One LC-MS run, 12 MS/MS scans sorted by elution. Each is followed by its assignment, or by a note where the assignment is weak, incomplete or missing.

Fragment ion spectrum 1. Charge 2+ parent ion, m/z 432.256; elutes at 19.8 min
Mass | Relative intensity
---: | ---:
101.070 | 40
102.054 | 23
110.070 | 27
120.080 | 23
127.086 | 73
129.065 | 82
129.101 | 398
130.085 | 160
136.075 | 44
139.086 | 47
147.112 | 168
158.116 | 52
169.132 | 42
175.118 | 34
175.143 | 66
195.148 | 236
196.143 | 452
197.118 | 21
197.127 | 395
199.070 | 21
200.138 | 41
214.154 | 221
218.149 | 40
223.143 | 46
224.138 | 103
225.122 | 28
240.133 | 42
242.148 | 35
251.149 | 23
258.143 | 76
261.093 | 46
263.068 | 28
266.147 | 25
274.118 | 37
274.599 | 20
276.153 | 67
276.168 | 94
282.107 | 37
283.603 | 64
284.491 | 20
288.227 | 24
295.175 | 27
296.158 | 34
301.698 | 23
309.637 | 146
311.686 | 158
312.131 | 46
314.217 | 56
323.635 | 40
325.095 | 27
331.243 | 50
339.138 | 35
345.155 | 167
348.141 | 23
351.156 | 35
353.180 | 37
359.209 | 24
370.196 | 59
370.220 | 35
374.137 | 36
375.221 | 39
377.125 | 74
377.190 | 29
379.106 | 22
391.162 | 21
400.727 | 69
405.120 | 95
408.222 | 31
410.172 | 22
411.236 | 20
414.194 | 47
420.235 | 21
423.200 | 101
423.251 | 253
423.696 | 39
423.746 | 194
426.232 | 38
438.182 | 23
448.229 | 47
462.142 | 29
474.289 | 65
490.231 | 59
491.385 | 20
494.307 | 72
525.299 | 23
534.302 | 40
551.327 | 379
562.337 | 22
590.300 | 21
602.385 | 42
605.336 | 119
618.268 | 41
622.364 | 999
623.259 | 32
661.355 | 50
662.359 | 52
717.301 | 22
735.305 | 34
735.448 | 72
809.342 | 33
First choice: QIAGYR[Dimethyl]K (prob. 90%)
Monoisotopic mass: 862.5025 Da
Species: Flavobacterium johnsoniae
Fragment assignments:
m/z 101.070: a1
m/z 129.065: internal-AG
m/z 129.101: y1-H2O
m/z 130.085: y1-NH3
m/z 136.075: imm(Y)
m/z 147.112: y1
m/z 214.154: a2
m/z 224.138: b2-H2O
m/z 225.122: b2-NH3
m/z 242.148: b2
m/z 276.168: y4++
m/z 295.175: b3-H2O
m/z 296.158: b3-NH3
m/z 311.686: y5++
m/z 314.217: y2-NH3
m/z 331.243: y2
m/z 353.180: b4-NH3
m/z 423.251: p-H2O++
m/z 423.746: p-NH3++
m/z 494.307: y3
m/z 534.302: y4-NH3
m/z 551.327: y4
m/z 605.336: y5-NH3
m/z 622.364: y5
m/z 735.448: y6

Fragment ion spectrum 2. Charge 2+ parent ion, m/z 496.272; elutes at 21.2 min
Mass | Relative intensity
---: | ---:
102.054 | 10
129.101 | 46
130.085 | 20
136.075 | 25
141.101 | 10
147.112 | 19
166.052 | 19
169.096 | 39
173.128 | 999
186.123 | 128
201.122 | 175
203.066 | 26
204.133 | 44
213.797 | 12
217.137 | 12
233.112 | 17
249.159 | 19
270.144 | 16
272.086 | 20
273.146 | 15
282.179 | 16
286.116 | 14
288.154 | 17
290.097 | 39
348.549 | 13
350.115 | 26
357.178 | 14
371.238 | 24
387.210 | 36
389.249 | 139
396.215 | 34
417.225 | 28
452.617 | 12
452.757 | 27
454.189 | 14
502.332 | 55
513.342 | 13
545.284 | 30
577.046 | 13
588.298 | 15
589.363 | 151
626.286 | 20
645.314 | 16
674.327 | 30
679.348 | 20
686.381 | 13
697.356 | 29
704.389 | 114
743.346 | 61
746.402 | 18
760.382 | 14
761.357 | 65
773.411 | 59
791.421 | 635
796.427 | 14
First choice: SLSDSLK[Carbamidomethyl]GK (prob. 90%)
Monoisotopic mass: 990.5346 Da
Species: Flavobacterium johnsoniae
Fragment assignments:
m/z 129.101: y1-H2O
m/z 130.085: y1-NH3
m/z 147.112: y1
m/z 173.128: a2
m/z 186.123: y2-H2O
m/z 201.122: b2
m/z 203.066: internal-SD
m/z 204.133: y2
m/z 270.144: b3-H2O
m/z 272.086: internal-SDS-H2O
m/z 288.154: b3
m/z 290.097: internal-SDS
m/z 371.238: y3-H2O
m/z 387.210: y7-H2O++
m/z 389.249: y3
m/z 396.215: y7++
m/z 452.757: y8++
m/z 502.332: y4
m/z 589.363: y5
m/z 686.381: y6-H2O
m/z 704.389: y6
m/z 773.411: y7-H2O
m/z 791.421: y7

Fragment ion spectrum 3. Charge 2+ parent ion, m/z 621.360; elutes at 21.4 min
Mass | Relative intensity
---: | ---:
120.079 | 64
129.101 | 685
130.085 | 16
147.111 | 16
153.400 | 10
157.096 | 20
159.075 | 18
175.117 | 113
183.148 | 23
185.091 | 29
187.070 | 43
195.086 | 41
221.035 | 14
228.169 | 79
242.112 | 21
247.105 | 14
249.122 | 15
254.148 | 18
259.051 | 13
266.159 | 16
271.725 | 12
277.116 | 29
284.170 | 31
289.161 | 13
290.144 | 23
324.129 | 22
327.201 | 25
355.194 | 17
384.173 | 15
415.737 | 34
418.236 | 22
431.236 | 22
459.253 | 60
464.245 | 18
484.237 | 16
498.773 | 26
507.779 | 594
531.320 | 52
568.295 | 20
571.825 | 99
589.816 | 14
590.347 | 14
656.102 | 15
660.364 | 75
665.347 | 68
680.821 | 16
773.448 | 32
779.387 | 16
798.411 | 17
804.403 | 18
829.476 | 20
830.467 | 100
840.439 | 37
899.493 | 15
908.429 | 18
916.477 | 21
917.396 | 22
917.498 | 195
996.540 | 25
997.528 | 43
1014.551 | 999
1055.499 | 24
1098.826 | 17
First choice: VKPSGLELKDR (prob. 99%)
Monoisotopic mass: 1240.7139 Da
Species: Flavobacterium johnsoniae
Fragment assignments:
m/z 157.096: internal-PS-CO
m/z 175.117: y1
m/z 185.091: internal-PS
m/z 228.169: b2
m/z 242.112: internal-PSG
m/z 290.144: y2
m/z 355.194: internal-PSGL
m/z 415.737: y7++
m/z 418.236: y3
m/z 459.253: y8++
m/z 484.237: internal-PSGLE
m/z 498.773: y9-H2O++
m/z 507.779: y9++
m/z 531.320: y4
m/z 571.825: y10++
m/z 660.364: y5
m/z 773.448: y6
m/z 830.467: y7
m/z 899.493: y8-H2O
m/z 917.498: y8
m/z 996.540: y9-H2O
m/z 997.528: y9-NH3
m/z 1014.551: y9

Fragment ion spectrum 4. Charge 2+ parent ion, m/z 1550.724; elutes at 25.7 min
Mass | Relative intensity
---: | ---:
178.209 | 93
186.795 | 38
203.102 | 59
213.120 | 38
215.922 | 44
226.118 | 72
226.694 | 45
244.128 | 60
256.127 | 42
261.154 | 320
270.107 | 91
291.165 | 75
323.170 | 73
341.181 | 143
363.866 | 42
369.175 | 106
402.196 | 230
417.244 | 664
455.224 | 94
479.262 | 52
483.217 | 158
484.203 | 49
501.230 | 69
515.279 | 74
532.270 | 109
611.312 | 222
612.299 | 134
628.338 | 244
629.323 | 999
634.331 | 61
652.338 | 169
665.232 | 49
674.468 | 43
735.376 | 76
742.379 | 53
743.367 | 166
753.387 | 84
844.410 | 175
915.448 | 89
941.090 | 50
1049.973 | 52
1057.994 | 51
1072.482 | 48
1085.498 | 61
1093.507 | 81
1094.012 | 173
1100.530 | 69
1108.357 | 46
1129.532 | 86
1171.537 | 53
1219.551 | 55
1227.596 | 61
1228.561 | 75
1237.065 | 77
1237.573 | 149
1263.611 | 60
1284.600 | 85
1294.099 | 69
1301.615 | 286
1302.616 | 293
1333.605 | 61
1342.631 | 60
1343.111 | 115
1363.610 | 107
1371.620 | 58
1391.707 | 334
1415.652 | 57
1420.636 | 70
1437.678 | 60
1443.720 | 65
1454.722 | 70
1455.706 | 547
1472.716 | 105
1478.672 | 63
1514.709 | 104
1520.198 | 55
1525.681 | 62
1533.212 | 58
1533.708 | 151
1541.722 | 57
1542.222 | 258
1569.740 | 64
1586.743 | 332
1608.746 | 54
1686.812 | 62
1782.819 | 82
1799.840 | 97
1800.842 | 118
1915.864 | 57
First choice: TTAQIHTNYRDGLDVNSNNAATNPN[Deamidated]GVNK (prob. 98%)
Monoisotopic mass: 3099.4606 Da
Species: Flavobacterium johnsoniae
Fragment assignments:
m/z 203.102: b2
m/z 244.128: y2-NH3
m/z 256.127: b3-H2O
m/z 261.154: y2
m/z 270.107: internal-PN[Deamidated]G
m/z 369.175: internal-PN[Deamidated]GV
m/z 402.196: b4
m/z 417.244: y4
m/z 483.217: internal-PN[Deamidated]GVN
m/z 515.279: b5
m/z 532.270: y5
m/z 612.299: y6-NH3
m/z 629.323: y6
m/z 634.331: b6-H2O
m/z 652.338: b6
m/z 735.376: b7-H2O
m/z 743.367: y7
m/z 753.387: b7
m/z 844.410: y8
m/z 915.448: y9
m/z 1057.994: b19++
m/z 1093.507: b20++
m/z 1094.012: b20++ 13C
m/z 1100.530: y11
m/z 1284.600: b11-NH3
m/z 1301.615: b11
m/z 1302.616: b11 13C
m/z 1333.605: b25-H2O++
m/z 1415.652: y14
m/z 1514.709: y15
m/z 1541.722: p-H2O++
m/z 1542.222: p-NH3++
m/z 1586.743: b14
m/z 1782.819: b16-NH3
m/z 1799.840: b16
m/z 1800.842: b16 13C

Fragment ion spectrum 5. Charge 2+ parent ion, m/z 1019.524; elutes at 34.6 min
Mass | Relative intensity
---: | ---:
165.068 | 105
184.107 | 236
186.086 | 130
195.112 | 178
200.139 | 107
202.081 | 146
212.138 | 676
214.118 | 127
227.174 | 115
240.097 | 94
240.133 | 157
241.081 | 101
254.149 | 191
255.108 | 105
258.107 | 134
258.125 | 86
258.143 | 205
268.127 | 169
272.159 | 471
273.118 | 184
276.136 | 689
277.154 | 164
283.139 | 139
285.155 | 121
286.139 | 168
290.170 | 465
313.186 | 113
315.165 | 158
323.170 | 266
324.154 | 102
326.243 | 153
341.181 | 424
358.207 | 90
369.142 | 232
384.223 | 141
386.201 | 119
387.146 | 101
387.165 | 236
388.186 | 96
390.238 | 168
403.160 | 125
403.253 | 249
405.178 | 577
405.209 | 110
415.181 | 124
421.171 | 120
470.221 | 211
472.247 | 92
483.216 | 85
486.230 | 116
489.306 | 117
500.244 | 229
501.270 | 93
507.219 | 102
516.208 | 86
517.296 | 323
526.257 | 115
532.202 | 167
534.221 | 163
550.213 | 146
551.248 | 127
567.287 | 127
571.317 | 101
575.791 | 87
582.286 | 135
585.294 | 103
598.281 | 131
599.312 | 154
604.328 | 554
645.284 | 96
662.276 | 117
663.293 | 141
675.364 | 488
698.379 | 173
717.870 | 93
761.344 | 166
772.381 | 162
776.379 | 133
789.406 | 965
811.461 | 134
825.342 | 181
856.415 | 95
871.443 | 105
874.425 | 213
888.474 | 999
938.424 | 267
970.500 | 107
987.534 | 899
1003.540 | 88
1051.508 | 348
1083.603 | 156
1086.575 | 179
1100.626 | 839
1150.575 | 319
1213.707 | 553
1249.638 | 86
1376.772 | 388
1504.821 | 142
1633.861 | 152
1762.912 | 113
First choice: M[Oxidation]KEEQYLLVVNASNIE[Methyl]K (prob. 90%)
Monoisotopic mass: 2037.0452 Da
Species: Flavobacterium johnsoniae
Fragment assignments:
m/z 186.086: internal-NA
m/z 202.081: internal-SN
m/z 212.138: b2-CH4SO
m/z 214.118: internal-VN
m/z 227.174: internal-LL
m/z 240.097: internal-EQ-H2O
m/z 240.133: internal-KE-H2O
m/z 255.108: internal-NAS-H2O
m/z 258.107: internal-EQ
m/z 258.125: b2-H2O
m/z 258.143: internal-KE
m/z 272.159: y2-H2O
m/z 273.118: internal-NAS
m/z 276.136: b2
m/z 277.154: internal-YL
m/z 285.155: internal-VNA
m/z 290.170: y2
m/z 313.186: internal-VVN
m/z 315.165: internal-SNI
m/z 326.243: internal-LLV
m/z 341.181: b3-CH4SO
m/z 369.142: internal-EEQ-H2O
m/z 384.223: internal-VVNA
m/z 386.201: internal-ASNI
m/z 387.146: internal-EEQ
m/z 387.165: b3-H2O
m/z 390.238: internal-YLL
m/z 403.160: internal-EQY-H2O
m/z 403.253: y3
m/z 405.178: b3
m/z 405.209: internal-QYL
m/z 421.171: internal-EQY
m/z 470.221: b4-CH4SO
m/z 489.306: internal-YLLV
m/z 516.208: b4-H2O
m/z 517.296: y4
m/z 526.257: b8++
m/z 534.221: b4
m/z 550.213: internal-EEQY
m/z 575.791: b9++
m/z 598.281: b5-CH4SO
m/z 604.328: y5
m/z 662.276: b5
m/z 675.364: y6
m/z 717.870: b12++
m/z 761.344: b6-CH4SO
m/z 772.381: y7-NH3
m/z 789.406: y7
m/z 825.342: b6
m/z 871.443: y8-NH3
m/z 874.425: b7-CH4SO
m/z 888.474: y8
m/z 938.424: b7
m/z 987.534: y9
m/z 1051.508: b8
m/z 1083.603: y10-NH3
m/z 1086.575: b9-CH4SO
m/z 1100.626: y10
m/z 1150.575: b9
m/z 1213.707: y11
m/z 1249.638: b10
m/z 1376.772: y12
m/z 1504.821: y13
m/z 1633.861: y14
m/z 1762.912: y15

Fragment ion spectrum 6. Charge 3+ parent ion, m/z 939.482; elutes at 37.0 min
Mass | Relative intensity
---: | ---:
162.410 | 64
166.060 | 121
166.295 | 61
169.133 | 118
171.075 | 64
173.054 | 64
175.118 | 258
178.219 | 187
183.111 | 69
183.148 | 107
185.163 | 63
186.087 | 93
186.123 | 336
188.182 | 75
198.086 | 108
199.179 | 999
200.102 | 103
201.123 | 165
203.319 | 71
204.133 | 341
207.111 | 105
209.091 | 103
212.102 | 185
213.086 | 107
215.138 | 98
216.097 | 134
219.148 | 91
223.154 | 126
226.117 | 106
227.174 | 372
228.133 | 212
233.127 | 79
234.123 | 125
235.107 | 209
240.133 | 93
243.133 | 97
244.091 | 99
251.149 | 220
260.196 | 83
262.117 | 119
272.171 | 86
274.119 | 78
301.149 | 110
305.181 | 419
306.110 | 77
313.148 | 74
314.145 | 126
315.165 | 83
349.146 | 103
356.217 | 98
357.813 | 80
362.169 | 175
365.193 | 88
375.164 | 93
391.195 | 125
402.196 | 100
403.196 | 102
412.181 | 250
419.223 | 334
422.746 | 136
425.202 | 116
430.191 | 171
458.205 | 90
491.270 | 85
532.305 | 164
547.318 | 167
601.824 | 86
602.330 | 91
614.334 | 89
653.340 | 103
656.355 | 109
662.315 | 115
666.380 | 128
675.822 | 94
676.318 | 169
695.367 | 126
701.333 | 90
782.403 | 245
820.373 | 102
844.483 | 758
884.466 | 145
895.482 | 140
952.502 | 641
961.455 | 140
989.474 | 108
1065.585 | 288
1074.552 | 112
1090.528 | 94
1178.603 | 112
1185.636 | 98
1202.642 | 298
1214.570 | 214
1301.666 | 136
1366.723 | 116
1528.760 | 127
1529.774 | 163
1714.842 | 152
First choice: IIEGKDFVAQNAYYHLGLSYLNTGK via the M+2 peak (prob. 98%)
Monoisotopic mass: 2813.4388 Da
Species: Flavobacterium johnsoniae
Fragment assignments:
m/z 186.123: y2-H2O
m/z 199.179: a2
m/z 204.133: y2
m/z 227.174: b2
m/z 301.149: internal-GKD
m/z 305.181: y3
m/z 314.145: internal-AQN
m/z 315.165: internal-EGK
m/z 349.146: internal-NAY
m/z 356.217: b3
m/z 362.169: internal-DFV
m/z 391.195: internal-KDF
m/z 402.196: y4-NH3
m/z 419.223: y4
m/z 430.191: internal-EGKD
m/z 532.305: y5
m/z 601.824: y11++
m/z 602.330: y11++ 13C
m/z 656.355: b6
m/z 695.367: y6
m/z 782.403: y7
m/z 895.482: y8
m/z 952.502: y9
m/z 1065.585: y10
m/z 1202.642: y11
m/z 1528.760: y13
m/z 1529.774: y13 13C

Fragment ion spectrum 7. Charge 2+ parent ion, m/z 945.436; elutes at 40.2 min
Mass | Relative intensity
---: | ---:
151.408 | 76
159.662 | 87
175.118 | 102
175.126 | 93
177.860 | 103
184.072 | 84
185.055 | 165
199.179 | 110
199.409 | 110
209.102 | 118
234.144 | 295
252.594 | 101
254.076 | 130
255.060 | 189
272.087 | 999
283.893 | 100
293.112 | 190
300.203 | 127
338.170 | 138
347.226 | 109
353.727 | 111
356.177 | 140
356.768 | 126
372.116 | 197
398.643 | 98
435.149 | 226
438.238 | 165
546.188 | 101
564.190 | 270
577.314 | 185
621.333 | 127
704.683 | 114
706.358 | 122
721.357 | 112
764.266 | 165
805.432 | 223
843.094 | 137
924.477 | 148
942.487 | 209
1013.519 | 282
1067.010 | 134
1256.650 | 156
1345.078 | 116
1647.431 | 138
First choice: [Acetyl]-DNYEAELAHVETELSK (prob. 90%)
Monoisotopic mass: 1888.8691 Da
Species: Flavobacterium johnsoniae
Fragment assignments:
m/z 209.102: internal-AH
m/z 234.144: y2
m/z 254.076: b2-H2O
m/z 255.060: b2-NH3
m/z 272.087: b2
m/z 293.112: internal-YE
m/z 347.226: y3
m/z 435.149: b3
m/z 564.190: b4
m/z 577.314: y5
m/z 706.358: y6
m/z 764.266: b6
m/z 805.432: y7
m/z 924.477: y8-H2O
m/z 942.487: y8
m/z 1013.519: y9

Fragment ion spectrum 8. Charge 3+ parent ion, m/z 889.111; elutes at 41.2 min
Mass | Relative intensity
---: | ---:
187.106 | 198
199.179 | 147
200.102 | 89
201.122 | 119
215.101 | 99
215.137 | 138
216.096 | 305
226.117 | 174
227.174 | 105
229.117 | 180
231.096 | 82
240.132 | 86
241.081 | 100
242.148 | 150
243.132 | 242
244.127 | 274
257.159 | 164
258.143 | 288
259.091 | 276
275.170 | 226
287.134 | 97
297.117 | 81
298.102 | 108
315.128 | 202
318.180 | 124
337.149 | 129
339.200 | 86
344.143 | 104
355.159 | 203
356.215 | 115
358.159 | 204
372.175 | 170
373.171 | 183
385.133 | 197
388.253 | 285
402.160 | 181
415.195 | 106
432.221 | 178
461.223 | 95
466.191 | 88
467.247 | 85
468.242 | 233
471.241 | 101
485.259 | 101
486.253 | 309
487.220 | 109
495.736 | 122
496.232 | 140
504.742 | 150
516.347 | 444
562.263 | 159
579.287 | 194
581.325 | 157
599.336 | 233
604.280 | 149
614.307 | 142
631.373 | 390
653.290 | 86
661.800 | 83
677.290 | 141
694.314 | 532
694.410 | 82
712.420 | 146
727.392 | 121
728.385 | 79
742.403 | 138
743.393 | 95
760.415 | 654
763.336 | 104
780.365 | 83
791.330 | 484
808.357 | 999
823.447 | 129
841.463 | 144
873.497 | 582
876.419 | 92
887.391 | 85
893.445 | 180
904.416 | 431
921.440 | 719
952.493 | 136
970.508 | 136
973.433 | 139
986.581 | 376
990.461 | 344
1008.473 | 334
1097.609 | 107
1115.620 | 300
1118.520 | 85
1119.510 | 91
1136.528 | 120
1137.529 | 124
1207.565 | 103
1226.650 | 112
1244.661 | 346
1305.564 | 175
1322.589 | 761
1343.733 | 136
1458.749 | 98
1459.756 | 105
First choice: [Delta:H(2)C(2)]-KYNFDNLSQADVEELIEDKLQK (prob. 90%)
Monoisotopic mass: 2664.3283 Da
Species: Flavobacterium johnsoniae
Fragment assignments:
m/z 187.106: internal-DV-CO
m/z 199.179: internal-LI-CO
m/z 200.102: internal-QA
m/z 201.122: internal-LS
m/z 215.101: internal-DV
m/z 215.137: internal-EL-CO
m/z 216.096: internal-SQ
m/z 227.174: internal-LI
m/z 229.117: internal-VE
m/z 231.096: internal-EE-CO
m/z 241.081: internal-EE-H2O
m/z 242.148: internal-LQ
m/z 243.132: internal-EL
m/z 244.127: internal-DK
m/z 257.159: y2-H2O
m/z 258.143: y2-NH3
m/z 259.091: internal-EE
m/z 275.170: y2
m/z 287.134: internal-SQA
m/z 315.128: internal-QAD
m/z 318.180: b2
m/z 344.143: internal-DVE
m/z 355.159: internal-EDK-H2O
m/z 356.215: internal-ELI
m/z 358.159: internal-VEE
m/z 372.175: internal-EEL
m/z 373.171: internal-EDK
m/z 388.253: y3
m/z 402.160: internal-SQAD
m/z 415.195: b3-NH3
m/z 432.221: b3
m/z 461.223: b7++
m/z 471.241: internal-VEEL
m/z 485.259: internal-EELI
m/z 486.253: internal-IEDK
m/z 495.736: b8-H2O++
m/z 504.742: b8++
m/z 516.347: y4
m/z 562.263: b4-NH3
m/z 579.287: b4
m/z 604.280: b10++
m/z 631.373: y5
m/z 653.290: b11-NH3++
m/z 661.800: b11++
m/z 677.290: b5-NH3
m/z 694.314: b5
m/z 742.403: y6-H2O
m/z 743.393: y6-NH3
m/z 760.415: y6
m/z 780.365: a6
m/z 791.330: b6-NH3
m/z 808.357: b6
m/z 873.497: y7
m/z 893.445: a7
m/z 904.416: b7-NH3
m/z 921.440: b7
m/z 986.581: y8
m/z 990.461: b8-H2O
m/z 1008.473: b8
m/z 1097.609: y9-H2O
m/z 1115.620: y9
m/z 1118.520: b9-H2O
m/z 1119.510: b9-NH3
m/z 1136.528: b9
m/z 1137.529: b9 13C
m/z 1207.565: b10
m/z 1226.650: y10-H2O
m/z 1244.661: y10
m/z 1305.564: b11-NH3
m/z 1322.589: b11
m/z 1343.733: y11
m/z 1458.749: y12
m/z 1459.756: y12 13C

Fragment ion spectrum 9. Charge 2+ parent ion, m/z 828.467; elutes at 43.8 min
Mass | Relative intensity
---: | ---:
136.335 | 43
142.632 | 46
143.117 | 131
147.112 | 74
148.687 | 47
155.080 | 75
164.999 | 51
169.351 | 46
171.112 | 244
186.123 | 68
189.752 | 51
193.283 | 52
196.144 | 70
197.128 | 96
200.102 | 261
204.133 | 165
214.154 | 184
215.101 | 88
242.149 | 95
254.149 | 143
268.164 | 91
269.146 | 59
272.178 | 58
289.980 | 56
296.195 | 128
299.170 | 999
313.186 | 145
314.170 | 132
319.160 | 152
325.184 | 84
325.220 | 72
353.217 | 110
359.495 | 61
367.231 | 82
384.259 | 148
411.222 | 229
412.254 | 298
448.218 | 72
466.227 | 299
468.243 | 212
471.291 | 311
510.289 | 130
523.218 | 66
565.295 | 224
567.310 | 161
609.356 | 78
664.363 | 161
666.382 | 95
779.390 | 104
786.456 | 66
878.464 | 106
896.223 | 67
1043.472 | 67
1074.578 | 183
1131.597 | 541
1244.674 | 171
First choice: VAQIIGPVVDVVFN[Deamidated]GK (prob. 99%)
Monoisotopic mass: 1654.9294 Da
Species: Flavobacterium johnsoniae
Fragment assignments:
m/z 143.117: a2
m/z 147.112: y1
m/z 155.080: internal-GP
m/z 171.112: b2
m/z 186.123: y2-H2O
m/z 197.128: internal-PV
m/z 200.102: internal-AQ
m/z 204.133: y2
m/z 214.154: internal-QI-CO
m/z 215.101: internal-VD
m/z 242.149: internal-QI
m/z 254.149: internal-GPV
m/z 268.164: internal-IGP
m/z 296.195: internal-PVV
m/z 299.170: b3
m/z 313.186: internal-AQI
m/z 314.170: internal-VVD
m/z 319.160: y3
m/z 353.217: internal-GPVV
m/z 367.231: internal-IGPV
m/z 384.259: a4
m/z 411.222: internal-PVVD
m/z 412.254: b4
m/z 448.218: y4-H2O
m/z 466.227: y4
m/z 510.289: internal-PVVDV
m/z 565.295: y5
m/z 609.356: internal-PVVDVV
m/z 664.363: y6
m/z 779.390: y7
m/z 878.464: y8
m/z 1074.578: y10
m/z 1131.597: y11
m/z 1244.674: y12

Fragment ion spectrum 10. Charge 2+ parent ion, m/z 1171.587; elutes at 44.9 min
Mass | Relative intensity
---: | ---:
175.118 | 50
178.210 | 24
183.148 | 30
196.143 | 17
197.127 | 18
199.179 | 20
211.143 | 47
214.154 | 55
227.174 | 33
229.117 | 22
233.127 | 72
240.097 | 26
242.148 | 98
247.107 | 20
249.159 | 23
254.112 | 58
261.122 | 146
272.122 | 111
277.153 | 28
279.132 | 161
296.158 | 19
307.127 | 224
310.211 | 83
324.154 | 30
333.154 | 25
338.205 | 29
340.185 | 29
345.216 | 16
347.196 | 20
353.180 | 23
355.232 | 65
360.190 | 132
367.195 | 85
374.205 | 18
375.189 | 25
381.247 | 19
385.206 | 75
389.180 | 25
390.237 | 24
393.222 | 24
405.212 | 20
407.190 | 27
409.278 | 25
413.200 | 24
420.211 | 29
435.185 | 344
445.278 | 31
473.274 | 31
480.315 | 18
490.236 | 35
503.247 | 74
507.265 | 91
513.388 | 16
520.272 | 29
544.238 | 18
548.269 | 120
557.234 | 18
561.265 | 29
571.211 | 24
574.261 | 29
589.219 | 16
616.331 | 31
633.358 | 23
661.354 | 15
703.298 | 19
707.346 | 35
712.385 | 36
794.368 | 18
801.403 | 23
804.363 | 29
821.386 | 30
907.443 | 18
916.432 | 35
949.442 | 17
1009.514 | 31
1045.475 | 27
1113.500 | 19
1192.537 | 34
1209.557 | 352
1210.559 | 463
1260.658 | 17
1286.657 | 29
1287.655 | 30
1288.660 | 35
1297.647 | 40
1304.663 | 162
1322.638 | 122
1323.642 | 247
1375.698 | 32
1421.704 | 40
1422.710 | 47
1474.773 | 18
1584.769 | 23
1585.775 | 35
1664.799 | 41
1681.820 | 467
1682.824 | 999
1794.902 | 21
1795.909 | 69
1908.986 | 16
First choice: YE[Methyl]QLLPYVLPYQNAENAFR (prob. 90%)
Monoisotopic mass: 2341.1743 Da
Species: Flavobacterium johnsoniae
Fragment assignments:
m/z 175.118: y1
m/z 279.132: a2
m/z 307.127: b2
m/z 310.211: internal-VLP
m/z 333.154: internal-NAF
m/z 355.232: internal-QLL
m/z 360.190: internal-PYV
m/z 367.195: internal-E[Methyl]QL-H2O
m/z 374.205: internal-LPY
m/z 385.206: internal-E[Methyl]QL
m/z 389.180: internal-PYQ
m/z 393.222: y3
m/z 407.190: a3
m/z 435.185: b3
m/z 473.274: internal-LPYV
m/z 490.236: y4-NH3
m/z 507.265: y4
m/z 520.272: a4
m/z 548.269: b4
m/z 574.261: internal-PYQNA
m/z 633.358: a5
m/z 661.354: b5
m/z 703.298: internal-PYQNAE
m/z 707.346: y6
m/z 804.363: y7-NH3
m/z 821.386: y7
m/z 949.442: y8
m/z 1009.514: y17-H2O++
m/z 1192.537: y10-NH3
m/z 1209.557: y10
m/z 1210.559: y10 13C
m/z 1322.638: y11
m/z 1421.704: y12
m/z 1422.710: y12 13C
m/z 1584.769: y13
m/z 1585.775: y13 13C
m/z 1664.799: y14-NH3
m/z 1681.820: y14
m/z 1794.902: y15

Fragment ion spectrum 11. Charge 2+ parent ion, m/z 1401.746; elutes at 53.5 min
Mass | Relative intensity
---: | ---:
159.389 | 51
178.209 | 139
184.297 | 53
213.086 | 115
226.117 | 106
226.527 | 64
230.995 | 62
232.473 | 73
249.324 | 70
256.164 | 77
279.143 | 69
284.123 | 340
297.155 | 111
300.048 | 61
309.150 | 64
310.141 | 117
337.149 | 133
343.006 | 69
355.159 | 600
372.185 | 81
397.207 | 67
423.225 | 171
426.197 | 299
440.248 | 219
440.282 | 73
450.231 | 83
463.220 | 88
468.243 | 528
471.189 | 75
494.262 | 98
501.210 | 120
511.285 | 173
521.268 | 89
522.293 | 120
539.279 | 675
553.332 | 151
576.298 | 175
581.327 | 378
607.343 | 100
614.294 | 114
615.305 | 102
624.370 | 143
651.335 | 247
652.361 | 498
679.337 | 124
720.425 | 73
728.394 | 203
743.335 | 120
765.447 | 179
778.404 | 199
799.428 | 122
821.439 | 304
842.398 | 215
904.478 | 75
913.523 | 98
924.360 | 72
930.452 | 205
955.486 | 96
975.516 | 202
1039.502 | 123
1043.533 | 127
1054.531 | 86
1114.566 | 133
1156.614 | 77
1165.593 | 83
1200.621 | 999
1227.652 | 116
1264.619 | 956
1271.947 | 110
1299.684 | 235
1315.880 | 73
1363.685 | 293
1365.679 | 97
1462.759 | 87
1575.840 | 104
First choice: IAPDAAILFSDILVVPQAM[Oxidation]GIEVLM[Dioxidation]K (prob. 90%)
Monoisotopic mass: 2801.4959 Da
Species: Flavobacterium johnsoniae
Fragment assignments:
m/z 256.164: internal-AAI
m/z 284.123: internal-APD
m/z 297.155: internal-PQA
m/z 310.141: y2
m/z 355.159: internal-APDA
m/z 397.207: b4
m/z 423.225: y3
m/z 440.248: a5
m/z 450.231: b5-H2O
m/z 463.220: internal-LFSD
m/z 468.243: b5
m/z 501.210: internal-PQAM[Oxidation]G
m/z 511.285: a6
m/z 521.268: b6-H2O
m/z 522.293: y4
m/z 539.279: b6
m/z 581.327: internal-PDAAIL
m/z 614.294: internal-PQAM[Oxidation]GI
m/z 624.370: a7
m/z 651.335: y5
m/z 652.361: b7
m/z 765.447: b8
m/z 821.439: y7
m/z 904.478: y8-CH4SO
m/z 975.516: y9-CH4SO
m/z 1039.502: y9
m/z 1114.566: b11
m/z 1200.621: y11-CH4SO
m/z 1227.652: b12
m/z 1264.619: y11
m/z 1299.684: y12-CH4SO
m/z 1363.685: y12
m/z 1462.759: y13
m/z 1575.840: y14

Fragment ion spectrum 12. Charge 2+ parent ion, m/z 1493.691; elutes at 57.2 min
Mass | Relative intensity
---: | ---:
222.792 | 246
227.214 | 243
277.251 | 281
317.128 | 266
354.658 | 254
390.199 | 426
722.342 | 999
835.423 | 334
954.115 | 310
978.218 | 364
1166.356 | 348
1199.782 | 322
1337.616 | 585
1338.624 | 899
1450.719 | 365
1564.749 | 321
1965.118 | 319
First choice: FLSVTGSDC[Carbamidomethyl]GIAN[Deamidated]VNIGTSGAEIGGAFGGEK (prob. 50%) or FLSVTGSDC[Carbamidomethyl]GIANVNIGTSGAEIGGAFGGEK via the M+1 peak (prob. 5%) or another sequence or form (prob. 45%)
Fragment assignments, assuming the first:
m/z 390.199: y4
m/z 722.342: y8
m/z 835.423: y9
m/z 1337.616: y15
m/z 1338.624: y15 13C
m/z 1450.719: y16
m/z 1564.749: y17

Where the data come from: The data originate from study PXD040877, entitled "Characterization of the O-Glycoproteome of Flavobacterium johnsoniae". Biological source: Flavobacterium johnsoniae UW101. Experimental condition: strain: UW101; material: soluble fraction; extract: SDS-PAGE gel bands, trypsin digest. The proteins underwent trypsin digestion. Instrument used: Orbitrap Fusion Lumos.